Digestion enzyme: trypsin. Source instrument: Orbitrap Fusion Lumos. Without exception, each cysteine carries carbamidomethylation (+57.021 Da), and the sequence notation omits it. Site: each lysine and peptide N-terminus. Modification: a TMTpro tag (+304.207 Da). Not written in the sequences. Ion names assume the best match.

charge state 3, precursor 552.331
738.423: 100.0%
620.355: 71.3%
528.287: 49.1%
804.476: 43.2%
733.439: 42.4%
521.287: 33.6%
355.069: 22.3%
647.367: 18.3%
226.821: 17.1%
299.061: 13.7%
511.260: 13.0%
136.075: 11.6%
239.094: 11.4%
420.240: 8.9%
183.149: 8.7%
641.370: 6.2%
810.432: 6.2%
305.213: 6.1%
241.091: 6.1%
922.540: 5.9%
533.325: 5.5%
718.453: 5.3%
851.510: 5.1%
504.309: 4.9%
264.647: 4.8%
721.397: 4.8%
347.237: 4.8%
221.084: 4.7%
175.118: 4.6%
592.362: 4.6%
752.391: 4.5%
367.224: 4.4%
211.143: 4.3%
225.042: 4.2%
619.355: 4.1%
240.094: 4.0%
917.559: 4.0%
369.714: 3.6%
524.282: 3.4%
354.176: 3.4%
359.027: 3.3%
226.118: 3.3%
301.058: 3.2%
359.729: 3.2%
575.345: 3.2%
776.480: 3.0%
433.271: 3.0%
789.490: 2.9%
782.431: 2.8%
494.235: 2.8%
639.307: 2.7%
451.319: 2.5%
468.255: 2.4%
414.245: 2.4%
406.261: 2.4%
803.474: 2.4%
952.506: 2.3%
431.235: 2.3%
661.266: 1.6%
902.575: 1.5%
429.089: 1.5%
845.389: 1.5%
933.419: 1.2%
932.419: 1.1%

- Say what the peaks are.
  y1 +R at 175.118, y3 +QQ at 431.235, y4 +P at 528.287, y4++ at 264.647, y5 +L at 641.370, y6 +P at 738.423, y6++ at 369.714, y7 +L at 851.510, y8 +A at 922.540, b1 +T at 406.261, b2 +D at 521.287, b3 +V at 620.355, b4 +L at 733.439, b5 +A at 804.476, b6 +L at 917.559, y4-NH3 at 511.260, y6-NH3 at 721.397, a3 at 592.362, a5 at 776.480, int LP-CO at 183.149, int LP at 211.143, int PQ at 226.118, int PQQ at 354.176, intact tag at 305.213

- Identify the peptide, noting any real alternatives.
  TDVLALPLPQQR (0.99)
Probably co-isolated: QAAQSILDYVSR (3+, m/z 552.31): b2 at 504.309, y4 at 524.282, b3 at 575.345, y5 at 639.307, y6 at 752.391, y8 at 952.506